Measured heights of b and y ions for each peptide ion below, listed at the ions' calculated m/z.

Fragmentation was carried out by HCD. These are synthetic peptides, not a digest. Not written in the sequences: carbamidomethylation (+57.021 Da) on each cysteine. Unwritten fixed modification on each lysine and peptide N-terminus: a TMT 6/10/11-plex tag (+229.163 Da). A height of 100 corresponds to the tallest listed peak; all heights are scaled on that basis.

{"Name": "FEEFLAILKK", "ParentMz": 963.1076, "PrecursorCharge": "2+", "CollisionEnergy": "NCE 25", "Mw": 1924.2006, "ions": [[1549.939,81,"b(9)"],[1290.891,34,"y(7)"],[1192.682,67,"b(8)"],[1079.597,82,"b(7)"],[1030.739,100,"y(5)"],[966.513,87,"b(6)"],[959.702,54,"y(4)"],[895.476,82,"b(5)"],[846.618,91,"y(3)"],[782.392,35,"b(4)"],[775.473,70,"b(9)++"],[733.534,76,"y(2)"],[645.949,33,"y(7)++"],[635.324,68,"b(3)"],[506.281,34,"b(2)"],[376.276,91,"y(1)"]]}

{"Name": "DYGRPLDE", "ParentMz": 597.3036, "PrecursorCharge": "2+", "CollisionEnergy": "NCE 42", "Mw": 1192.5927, "ions": [[849.410,100,"y(7)"],[818.436,7,"b(5)"],[721.383,22,"b(4)"],[686.347,13,"y(6)"],[629.325,6,"y(5)"],[565.282,69,"b(3)"],[523.777,46,"b(7)++"],[508.260,63,"b(2)"],[473.224,50,"y(4)"],[466.264,9,"b(6)++"],[409.722,7,"b(5)++"],[376.171,7,"y(3)"],[361.195,39,"b(4)++"],[345.197,94,"b(1)"],[263.087,22,"y(2)"],[148.060,15,"y(1)"]]}

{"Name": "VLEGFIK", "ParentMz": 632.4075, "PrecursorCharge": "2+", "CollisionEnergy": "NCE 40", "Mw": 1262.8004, "ions": [[935.576,43,"y(6)"],[888.539,17,"b(6)"],[822.492,26,"y(5)"],[775.455,42,"b(5)"],[693.450,48,"y(4)"],[636.428,13,"y(3)"],[628.387,40,"b(4)"],[571.365,44,"b(3)"],[489.360,35,"y(2)"],[442.323,42,"b(2)"],[376.276,75,"y(1)"],[329.239,100,"b(1)"]]}

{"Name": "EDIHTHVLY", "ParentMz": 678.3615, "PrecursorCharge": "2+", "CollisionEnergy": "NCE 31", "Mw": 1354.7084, "ions": [[962.489,6,"b(6)"],[882.483,2,"y(7)"],[825.430,41,"b(5)"],[769.399,1,"y(6)"],[724.383,32,"b(4)"],[632.340,3,"y(5)"],[587.825,36,"b(8)++"],[587.324,18,"b(3)"],[531.293,83,"y(4)"],[481.748,100,"b(6)++"],[474.240,31,"b(2)"],[413.219,12,"b(5)++"],[362.695,4,"b(4)++"],[359.213,2,"b(1)"],[295.165,1,"y(2)"]]}

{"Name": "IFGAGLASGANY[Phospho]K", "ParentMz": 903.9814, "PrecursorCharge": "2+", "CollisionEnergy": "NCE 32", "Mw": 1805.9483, "ions": [[1464.709,30,"y(12)"],[1431.687,5,"b(12)"],[1317.640,20,"y(11)"],[1260.619,7,"y(10)"],[1189.582,22,"y(9)"],[1188.657,6,"b(11)"],[1132.560,8,"y(8)"],[1074.615,8,"b(10)"],[1019.476,31,"y(7)"],[1003.577,7,"b(9)"],[948.439,41,"y(6)"],[946.556,17,"b(8)"],[861.407,31,"y(5)"],[859.524,36,"b(7)"],[804.385,13,"y(4)"],[788.487,42,"b(6)"],[733.348,22,"y(3)"],[732.858,6,"y(12)++"],[675.403,27,"b(5)"],[659.324,2,"y(11)++"],[619.305,9,"y(2)"],[618.381,35,"b(4)"],[547.344,28,"b(3)"],[490.323,43,"b(2)"],[376.276,38,"y(1)"],[343.254,100,"b(1)"]]}

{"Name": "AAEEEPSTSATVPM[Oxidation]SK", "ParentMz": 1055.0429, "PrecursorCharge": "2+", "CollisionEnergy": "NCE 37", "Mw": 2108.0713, "ions": [[1402.690,11,"b(12)"],[1350.714,5,"y(11)"],[1303.621,19,"b(11)"],[1202.574,11,"b(10)"],[1131.537,7,"b(9)"],[1044.505,9,"b(8)"],[943.457,9,"b(7)"],[907.512,5,"y(6)"],[856.425,7,"b(6)"],[759.372,100,"b(5)"],[707.396,54,"y(4)"],[630.330,56,"b(4)"],[501.287,44,"b(3)"],[463.308,28,"y(2)"],[376.276,28,"y(1)"],[372.244,30,"b(2)"],[301.207,30,"b(1)"]]}

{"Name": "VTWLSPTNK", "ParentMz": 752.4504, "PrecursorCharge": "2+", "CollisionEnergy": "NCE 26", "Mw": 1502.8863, "ions": [[1175.662,70,"y(8)"],[1128.625,8,"b(8)"],[1074.615,30,"y(7)"],[1014.582,5,"b(7)"],[888.535,44,"y(6)"],[816.482,65,"b(5)"],[775.451,100,"y(5)"],[729.450,80,"b(4)"],[688.419,92,"y(4)"],[616.366,41,"b(3)"],[591.366,4,"y(3)"],[490.319,9,"y(2)"],[430.286,38,"b(2)"],[376.276,15,"y(1)"],[344.713,2,"y(4)++"],[329.239,74,"b(1)"]]}

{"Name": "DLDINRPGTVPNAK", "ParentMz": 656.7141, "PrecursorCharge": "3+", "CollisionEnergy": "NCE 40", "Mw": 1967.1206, "ions": [[1282.743,5,"y(10)"],[1211.658,2,"b(9)"],[1110.610,3,"b(8)"],[1012.599,1,"y(8)"],[956.536,24,"b(6)"],[915.546,2,"y(7)"],[858.525,2,"y(6)"],[757.477,5,"y(5)"],[658.409,100,"y(4)"],[606.333,5,"b(9)++"],[561.356,40,"y(3)"],[555.809,29,"b(8)++"],[527.298,15,"b(7)++"],[478.772,45,"b(6)++"],[447.313,36,"y(2)"],[376.276,31,"y(1)"],[329.708,15,"y(4)++"]]}

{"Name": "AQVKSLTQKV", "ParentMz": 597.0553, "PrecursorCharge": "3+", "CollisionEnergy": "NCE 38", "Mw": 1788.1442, "ions": [[1186.756,2,"b(7)"],[1085.708,1,"b(6)"],[972.624,1,"b(5)"],[904.567,9,"y(6)"],[817.534,100,"y(5)"],[744.979,15,"y(9)++"],[704.450,17,"y(4)"],[680.950,8,"y(8)++"],[657.911,11,"b(8)++"],[631.416,13,"y(7)++"],[603.403,13,"y(3)"],[593.882,13,"b(7)++"],[543.358,21,"b(6)++"],[528.334,8,"b(3)"],[486.816,16,"b(5)++"],[475.344,11,"y(2)"],[443.300,15,"b(4)++"],[429.266,14,"b(2)"],[301.207,18,"b(1)"]]}

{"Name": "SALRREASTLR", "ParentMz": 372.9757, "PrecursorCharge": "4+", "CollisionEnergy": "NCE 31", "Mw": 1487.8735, "ions": [[676.362,12,"y(6)"],[601.346,9,"b(9)++"],[547.320,41,"y(5)"],[501.323,7,"b(3)"],[476.283,71,"y(4)"],[438.928,18,"b(10)+++"],[416.735,16,"y(7)++"],[401.233,27,"b(9)+++"],[391.567,7,"y(10)+++"],[389.251,82,"y(3)"],[388.239,72,"b(2)"],[367.888,12,"y(9)+++"],[367.551,15,"b(8)+++"],[338.540,6,"b(7)+++"],[329.216,12,"b(4)++"],[317.202,35,"b(1)"],[314.861,21,"b(6)+++"],[288.203,70,"y(2)"],[271.847,11,"b(5)+++"],[175.119,100,"y(1)"]]}

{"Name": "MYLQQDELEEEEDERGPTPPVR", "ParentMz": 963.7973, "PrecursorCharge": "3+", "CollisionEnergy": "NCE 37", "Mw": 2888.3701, "ions": [[1508.714,4,"b(10)"],[1381.671,5,"y(12)"],[1379.671,8,"b(9)"],[1358.136,7,"b(21)++"],[1265.091,15,"y(21)++"],[1250.629,9,"b(8)"],[1211.550,9,"b(18)++"],[1183.559,11,"y(20)++"],[1137.545,29,"b(7)"],[1127.017,4,"y(19)++"],[1083.989,7,"b(15)++"],[1008.502,43,"b(6)"],[998.958,8,"y(17)++"],[941.445,39,"y(16)++"],[893.475,13,"b(5)"],[876.924,11,"y(15)++"],[820.382,3,"y(14)++"],[765.417,38,"b(4)"],[755.860,16,"y(13)++"],[723.415,45,"y(7)"],[691.339,19,"y(12)++"],[666.393,14,"y(6)"],[637.358,49,"b(3)"],[626.818,12,"y(11)++"],[562.296,13,"y(10)++"],[524.274,62,"b(2)"],[504.783,100,"y(9)++"],[468.293,45,"y(4)"],[440.262,25,"y(8)++"],[371.240,7,"y(3)"],[362.211,7,"y(7)++"],[361.211,55,"b(1)"],[274.187,3,"y(2)"],[175.119,70,"y(1)"]]}

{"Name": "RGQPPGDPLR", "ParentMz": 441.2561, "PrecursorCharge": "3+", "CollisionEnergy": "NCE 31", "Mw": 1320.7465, "ions": [[937.505,2,"b(7)"],[751.410,3,"y(7)"],[654.357,7,"y(6)"],[574.325,4,"b(9)++"],[571.351,3,"b(3)"],[557.304,2,"y(5)"],[517.783,7,"b(8)++"],[469.256,100,"b(7)++"],[468.749,5,"y(9)++"],[443.293,2,"b(2)"],[411.743,2,"b(6)++"],[385.256,52,"y(3)"],[383.232,1,"b(5)++"],[376.208,4,"y(7)++"],[334.706,5,"b(4)++"],[327.682,1,"y(6)++"],[286.179,4,"b(3)++"],[175.119,17,"y(1)"]]}